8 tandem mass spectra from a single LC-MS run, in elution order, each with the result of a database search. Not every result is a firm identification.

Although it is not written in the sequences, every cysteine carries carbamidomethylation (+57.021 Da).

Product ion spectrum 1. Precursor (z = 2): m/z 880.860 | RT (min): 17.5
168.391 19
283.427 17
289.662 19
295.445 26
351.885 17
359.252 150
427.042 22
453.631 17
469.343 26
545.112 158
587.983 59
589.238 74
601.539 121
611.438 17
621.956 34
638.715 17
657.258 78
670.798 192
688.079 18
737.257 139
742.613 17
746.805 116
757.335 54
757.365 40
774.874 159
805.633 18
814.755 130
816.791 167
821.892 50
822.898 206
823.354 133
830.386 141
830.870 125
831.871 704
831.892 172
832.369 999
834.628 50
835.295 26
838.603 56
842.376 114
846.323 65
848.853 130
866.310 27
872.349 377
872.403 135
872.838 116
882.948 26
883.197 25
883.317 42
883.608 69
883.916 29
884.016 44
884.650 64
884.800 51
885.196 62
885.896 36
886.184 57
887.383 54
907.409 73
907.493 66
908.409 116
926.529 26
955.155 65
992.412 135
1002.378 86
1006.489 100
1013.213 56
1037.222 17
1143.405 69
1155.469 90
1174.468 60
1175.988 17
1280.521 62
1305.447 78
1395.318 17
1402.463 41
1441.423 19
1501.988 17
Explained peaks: 907.409 [y9]; 1006.489 [y10 +V]; 823.354 [y16^2]; 1143.405 [b11]; 1402.463 [b14 +GSD]; 737.257 [b15^2 +A]; 1155.469 [y11-H2O]; 657.258 [b7-H3PO4]; 831.871 [precursor-H3PO4^2]; 872.349 [precursor-NH3^2]; 832.369 [precursor-H3PO4^2 13C]
Suggested sequence: DSGRGDS(+79.97)VSDSGSDALR (fair, 80%); else DS(+79.97)GRGDSVSDSGSDALR (speculative, 10%)

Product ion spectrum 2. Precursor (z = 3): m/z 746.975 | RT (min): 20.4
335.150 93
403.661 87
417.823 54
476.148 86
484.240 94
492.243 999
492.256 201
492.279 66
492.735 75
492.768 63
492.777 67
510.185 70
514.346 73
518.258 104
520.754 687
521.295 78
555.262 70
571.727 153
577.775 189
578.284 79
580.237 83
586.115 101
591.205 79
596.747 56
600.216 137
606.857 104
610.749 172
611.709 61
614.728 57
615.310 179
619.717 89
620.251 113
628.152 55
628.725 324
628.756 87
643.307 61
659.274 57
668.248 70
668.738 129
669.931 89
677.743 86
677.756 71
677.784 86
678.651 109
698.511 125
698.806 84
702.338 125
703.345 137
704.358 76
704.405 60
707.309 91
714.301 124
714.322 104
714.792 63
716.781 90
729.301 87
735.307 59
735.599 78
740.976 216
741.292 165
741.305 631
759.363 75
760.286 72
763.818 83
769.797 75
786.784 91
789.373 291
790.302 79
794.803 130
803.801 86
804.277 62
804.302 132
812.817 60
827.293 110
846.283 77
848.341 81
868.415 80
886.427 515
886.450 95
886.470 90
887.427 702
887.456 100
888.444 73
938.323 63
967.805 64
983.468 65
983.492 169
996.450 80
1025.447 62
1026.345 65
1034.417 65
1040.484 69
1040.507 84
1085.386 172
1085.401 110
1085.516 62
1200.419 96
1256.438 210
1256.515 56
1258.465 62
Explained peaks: 518.258 [y4]; 615.310 [y5 +P]; 702.338 [y6 +S]; 789.373 [y7 +S]; 886.427 [y8 +P]; 983.468 [y9 +P]; 492.243 [y9^2]; 1040.507 [y10 +G]; 520.754 [y10^2]; 577.775 [y11^2 +N]; 827.293 [b7]; 1085.386 [b9 +EE]; 600.216 [b10^2 +N]; 1256.438 [b11 +G]; 628.725 [b11^2]; 812.817 [b15^2]; 868.415 [y8-H2O]; 938.323 [b8-H2O]; 591.205 [b10-H2O^2]; 619.717 [b11-H2O^2]; 668.248 [b12-H2O^2]; 668.738 [b12-NH3^2]; 716.781 [b13-H2O^2]; 760.286 [b14-H2O^2]; 763.818 [b15-H3PO4^2]; 803.801 [b15-H2O^2]; 804.302 [b15-NH3^2]; 714.322 [precursor-H3PO4^3]; 740.976 [precursor-H2O^3]; 741.305 [precursor-NH3^3]
Suggested sequence: TEARS(+79.97)SDEENGPPSSPDLDR (tentative, 40%); else TEARSS(+79.97)DEENGPPSSPDLDR (speculative, 30%); else T(+79.97)EARSSDEENGPPSSPDLDR (speculative, 20%)

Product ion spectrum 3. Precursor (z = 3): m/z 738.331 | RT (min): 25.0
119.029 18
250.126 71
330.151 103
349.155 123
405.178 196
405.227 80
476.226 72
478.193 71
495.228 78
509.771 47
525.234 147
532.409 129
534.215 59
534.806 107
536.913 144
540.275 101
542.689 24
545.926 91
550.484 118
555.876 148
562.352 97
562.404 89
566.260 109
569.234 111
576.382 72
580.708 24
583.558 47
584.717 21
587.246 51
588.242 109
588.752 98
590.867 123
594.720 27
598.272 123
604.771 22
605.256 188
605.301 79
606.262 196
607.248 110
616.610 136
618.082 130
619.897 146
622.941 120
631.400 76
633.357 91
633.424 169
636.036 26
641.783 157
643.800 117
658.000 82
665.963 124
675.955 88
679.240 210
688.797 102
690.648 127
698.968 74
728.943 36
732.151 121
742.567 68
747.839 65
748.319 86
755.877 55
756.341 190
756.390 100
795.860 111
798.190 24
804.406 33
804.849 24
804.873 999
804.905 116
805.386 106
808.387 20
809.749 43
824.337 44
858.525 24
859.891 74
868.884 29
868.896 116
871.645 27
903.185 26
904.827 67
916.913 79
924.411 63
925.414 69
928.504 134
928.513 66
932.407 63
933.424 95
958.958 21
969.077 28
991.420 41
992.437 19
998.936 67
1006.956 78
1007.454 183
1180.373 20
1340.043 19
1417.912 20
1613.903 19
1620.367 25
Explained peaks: 1007.454 [y8]; 598.272 [y10^2 +ST]; 641.783 [y11^2 +S]; 756.341 [y13^2 +QT]; 804.873 [y14^2 +P]; 868.896 [y15^2 +Q]; 933.424 [y16^2 +E]; 1006.956 [y17^2 +F]; 605.256 [b5]; 495.228 [y8-H2O^2]; 747.839 [y13-NH3^2]; 755.877 [y14-H3PO4^2]; 795.860 [y14-H2O^2]; 859.891 [y15-H2O^2]; 924.411 [y16-H2O^2]; 587.246 [b5-H2O]; 405.178 [int FEQ]
Suggested sequence: EAFEQPQTSSTPPRDLDS(+79.97)K (good, 85%)
Calculated monoisotopic mass: 2211.9685 Da; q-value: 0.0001

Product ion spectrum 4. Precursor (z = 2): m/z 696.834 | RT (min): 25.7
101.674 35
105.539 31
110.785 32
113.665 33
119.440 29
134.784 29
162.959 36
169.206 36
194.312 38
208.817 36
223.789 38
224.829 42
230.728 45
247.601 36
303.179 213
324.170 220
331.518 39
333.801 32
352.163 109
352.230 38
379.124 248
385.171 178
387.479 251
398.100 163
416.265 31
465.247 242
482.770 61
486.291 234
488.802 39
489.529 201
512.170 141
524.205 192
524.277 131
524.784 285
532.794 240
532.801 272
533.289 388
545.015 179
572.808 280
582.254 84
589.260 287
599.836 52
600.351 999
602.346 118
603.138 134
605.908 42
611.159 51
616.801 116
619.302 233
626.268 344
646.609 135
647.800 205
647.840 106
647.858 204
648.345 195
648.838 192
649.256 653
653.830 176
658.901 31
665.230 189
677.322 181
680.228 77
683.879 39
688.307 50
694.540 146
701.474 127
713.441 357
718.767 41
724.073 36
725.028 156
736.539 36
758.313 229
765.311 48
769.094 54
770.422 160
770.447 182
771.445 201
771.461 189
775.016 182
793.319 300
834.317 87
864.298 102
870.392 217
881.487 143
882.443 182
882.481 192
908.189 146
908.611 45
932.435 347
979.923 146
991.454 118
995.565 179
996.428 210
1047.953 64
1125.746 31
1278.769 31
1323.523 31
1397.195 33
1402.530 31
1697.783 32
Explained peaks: 303.179 [y2 +QR]; 600.351 [y5 +PTV]; 713.441 [y6 +L]; 770.447 [y7 +G]; 995.565 [y9 +PQ]; 398.100 [b3 +TES(+79.97)]; 680.228 [b6 +PQG]; 793.319 [b7 +L]; 881.487 [y8-NH3]; 532.794 [y10-H3PO4^2]; 582.254 [b6-H3PO4]; 647.840 [precursor-H3PO4^2]; 688.307 [precursor-NH3^2]
Suggested sequence: TES(+79.97)PQGLPTVQR (good, 95%)
Calculated monoisotopic mass: 1391.6446 Da

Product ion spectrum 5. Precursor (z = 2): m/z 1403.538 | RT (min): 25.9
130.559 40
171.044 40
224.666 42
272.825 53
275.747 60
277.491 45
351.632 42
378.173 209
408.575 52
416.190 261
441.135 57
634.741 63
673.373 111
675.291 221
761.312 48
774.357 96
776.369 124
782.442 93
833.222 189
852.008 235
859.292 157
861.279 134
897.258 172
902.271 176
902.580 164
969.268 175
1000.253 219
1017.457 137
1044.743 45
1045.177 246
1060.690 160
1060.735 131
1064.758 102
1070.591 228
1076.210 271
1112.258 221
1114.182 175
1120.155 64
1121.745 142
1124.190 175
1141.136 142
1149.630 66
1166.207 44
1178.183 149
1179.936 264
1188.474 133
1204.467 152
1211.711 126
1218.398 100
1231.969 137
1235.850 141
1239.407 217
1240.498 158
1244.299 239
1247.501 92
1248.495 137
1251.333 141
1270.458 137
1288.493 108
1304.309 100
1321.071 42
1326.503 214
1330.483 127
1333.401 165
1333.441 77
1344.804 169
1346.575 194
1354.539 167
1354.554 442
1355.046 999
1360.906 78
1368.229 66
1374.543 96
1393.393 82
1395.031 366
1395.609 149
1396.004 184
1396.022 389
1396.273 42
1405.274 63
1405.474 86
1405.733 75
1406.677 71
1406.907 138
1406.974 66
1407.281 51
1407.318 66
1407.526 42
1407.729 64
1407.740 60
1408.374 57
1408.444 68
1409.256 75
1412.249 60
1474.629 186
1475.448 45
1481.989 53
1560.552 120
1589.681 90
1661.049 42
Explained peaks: 859.292 [y7]; 1218.398 [y10 +ETE]; 1333.441 [y11 +D]; 1560.552 [y13 +NI]; 1288.493 [y22^2]; 675.291 [b6]; 774.357 [b7 +V]; 1017.457 [b9 +EN]; 761.312 [y7-H3PO4]; 1354.539 [precursor-H3PO4^2]; 1395.031 [precursor-NH3^2]
Suggested sequence: TEDESLVENNDNIDETEGS(+79.97)EEDDK (good, 90%)
Calculated monoisotopic mass: 2805.0509 Da

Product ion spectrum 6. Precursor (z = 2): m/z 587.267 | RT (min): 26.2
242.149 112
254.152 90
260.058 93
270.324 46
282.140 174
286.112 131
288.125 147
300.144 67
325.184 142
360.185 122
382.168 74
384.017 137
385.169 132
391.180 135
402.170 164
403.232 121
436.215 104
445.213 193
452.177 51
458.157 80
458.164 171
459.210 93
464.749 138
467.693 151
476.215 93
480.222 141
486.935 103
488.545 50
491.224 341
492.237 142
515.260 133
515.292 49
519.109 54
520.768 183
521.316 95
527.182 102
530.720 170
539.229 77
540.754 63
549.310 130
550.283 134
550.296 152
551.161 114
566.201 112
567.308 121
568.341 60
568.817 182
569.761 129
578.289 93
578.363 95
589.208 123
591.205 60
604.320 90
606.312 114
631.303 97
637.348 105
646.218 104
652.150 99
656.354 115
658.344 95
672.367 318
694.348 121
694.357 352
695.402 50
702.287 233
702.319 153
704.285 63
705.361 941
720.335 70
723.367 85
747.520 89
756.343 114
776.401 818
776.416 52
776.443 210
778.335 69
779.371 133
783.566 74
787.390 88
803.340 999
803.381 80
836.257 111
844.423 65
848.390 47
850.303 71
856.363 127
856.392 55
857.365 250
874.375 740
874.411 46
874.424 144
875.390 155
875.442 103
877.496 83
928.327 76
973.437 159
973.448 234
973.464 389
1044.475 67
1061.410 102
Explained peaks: 458.164 [y4]; 589.208 [y5 +M]; 702.287 [y6 +I]; 803.340 [y7 +T]; 402.170 [y7^2]; 874.375 [y8 +A]; 973.437 [y9 +V]; 1044.475 [y10 +A]; 360.185 [y4-H3PO4]; 491.224 [y5-H3PO4]; 604.320 [y6-H3PO4]; 705.361 [y7-H3PO4]; 776.401 [y8-H3PO4]; 856.363 [y8-H2O]; 282.140 [b3-H2O]; 567.308 [b6-H2O]; 242.149 [int AVA]
Suggested sequence: EAVATIMSGS(+79.97)K (fair, 70%); else EAVATIMS(+79.97)GSK (speculative, 30%)

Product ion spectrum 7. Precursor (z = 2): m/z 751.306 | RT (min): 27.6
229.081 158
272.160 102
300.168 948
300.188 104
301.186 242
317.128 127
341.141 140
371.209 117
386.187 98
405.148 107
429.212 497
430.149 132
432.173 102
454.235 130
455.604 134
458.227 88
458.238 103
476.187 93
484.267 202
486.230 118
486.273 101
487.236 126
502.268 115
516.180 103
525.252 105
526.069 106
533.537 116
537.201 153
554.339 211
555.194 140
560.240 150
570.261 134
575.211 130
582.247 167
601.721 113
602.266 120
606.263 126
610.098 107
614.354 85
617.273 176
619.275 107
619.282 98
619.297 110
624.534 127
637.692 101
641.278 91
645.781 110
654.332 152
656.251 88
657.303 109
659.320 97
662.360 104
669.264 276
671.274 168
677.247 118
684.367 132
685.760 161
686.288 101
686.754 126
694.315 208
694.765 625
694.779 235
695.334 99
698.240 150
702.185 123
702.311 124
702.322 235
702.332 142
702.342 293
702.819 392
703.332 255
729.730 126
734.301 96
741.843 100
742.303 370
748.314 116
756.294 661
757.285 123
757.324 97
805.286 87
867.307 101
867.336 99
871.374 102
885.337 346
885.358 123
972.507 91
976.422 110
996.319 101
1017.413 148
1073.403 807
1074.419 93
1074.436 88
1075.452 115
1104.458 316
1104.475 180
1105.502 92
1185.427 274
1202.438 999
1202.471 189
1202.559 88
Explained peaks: 301.186 [y3 +PGK]; 669.264 [y7]; 756.294 [y8 +S]; 885.337 [y9 +E]; 1073.403 [y11 +GM]; 537.201 [y11^2]; 1202.438 [y12 +E]; 601.721 [y12^2]; 694.765 [y13^2 +W]; 300.168 [b2 +IW]; 429.212 [b3 +E]; 486.230 [b4 +G]; 617.273 [b5 +M]; 867.336 [y9-H2O]; 1104.458 [y12-H3PO4]; 1185.427 [y12-NH3]; 645.781 [y13-H3PO4^2]; 685.760 [y13-H2O^2]; 458.238 [a4]; 702.322 [precursor-H3PO4^2]; 742.303 [precursor-H2O^2]; 702.819 [precursor-H3PO4^2 13C]
Suggested sequence: IWEGMESSGGS(+79.97)PGK (fair, 65%); else IWEGMESS(+79.97)GGSPGK (speculative, 30%)

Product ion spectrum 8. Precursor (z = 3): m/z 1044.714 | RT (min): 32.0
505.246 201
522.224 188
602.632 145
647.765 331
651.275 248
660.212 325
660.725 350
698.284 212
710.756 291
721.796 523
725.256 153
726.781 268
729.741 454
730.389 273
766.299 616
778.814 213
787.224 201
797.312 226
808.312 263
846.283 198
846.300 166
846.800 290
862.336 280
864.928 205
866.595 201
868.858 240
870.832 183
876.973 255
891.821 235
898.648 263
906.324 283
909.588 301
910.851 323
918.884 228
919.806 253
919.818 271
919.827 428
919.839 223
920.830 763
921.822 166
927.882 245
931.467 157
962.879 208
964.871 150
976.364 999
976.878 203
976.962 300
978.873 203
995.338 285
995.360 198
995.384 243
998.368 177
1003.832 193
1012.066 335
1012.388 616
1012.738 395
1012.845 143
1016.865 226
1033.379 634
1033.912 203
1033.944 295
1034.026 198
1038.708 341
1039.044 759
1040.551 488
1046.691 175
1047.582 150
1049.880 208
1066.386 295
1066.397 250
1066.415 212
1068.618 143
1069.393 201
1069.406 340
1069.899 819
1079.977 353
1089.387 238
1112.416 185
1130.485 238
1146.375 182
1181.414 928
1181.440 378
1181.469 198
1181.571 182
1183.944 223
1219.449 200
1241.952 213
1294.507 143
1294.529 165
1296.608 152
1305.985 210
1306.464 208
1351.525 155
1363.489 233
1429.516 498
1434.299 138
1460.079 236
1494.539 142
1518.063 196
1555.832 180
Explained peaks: 522.224 [y4]; 651.275 [y5 +E]; 766.299 [y6 +D]; 995.360 [y8 +ND]; 1066.397 [y9 +A]; 1181.414 [y10 +D]; 1294.507 [y11 +I]; 647.765 [y11^2]; 964.871 [y16^2]; 1089.387 [b9]; 660.212 [b11^2 +DD]; 846.283 [b14^2 +EEN]; 919.827 [b15^2 +F]; 976.364 [b16^2 +I]; 1069.393 [b18^2 +DA]; 1183.944 [b20^2 +ND]; 1305.985 [b22^2 +DE]; 1363.489 [b23^2 +D]; 797.312 [b14-H3PO4^2]; 870.832 [b15-H3PO4^2]; 1012.066 [precursor-H3PO4^3]; 1038.708 [precursor-H2O^3]; 1039.044 [precursor-NH3^3]
Suggested sequence: S(+79.97)QLDDHPESDDEENFIDANDDEDMEK (good, 85%); else SQLDDHPES(+79.97)DDEENFIDANDDEDMEK (speculative, 5%)
Calculated monoisotopic mass: 3131.1347 Da; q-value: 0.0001

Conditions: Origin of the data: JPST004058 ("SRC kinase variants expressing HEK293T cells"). Organism: Homo sapiens. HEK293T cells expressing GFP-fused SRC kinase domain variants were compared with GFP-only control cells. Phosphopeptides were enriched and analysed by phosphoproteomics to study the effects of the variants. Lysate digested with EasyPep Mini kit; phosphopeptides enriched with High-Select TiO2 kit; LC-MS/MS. Conditions of this sample: strain: HEK293T; material: cell lysate; extract: TiO2 phosphopeptide enrichment; genotype: GFP only (control). Peptides were generated by digestion with trypsin.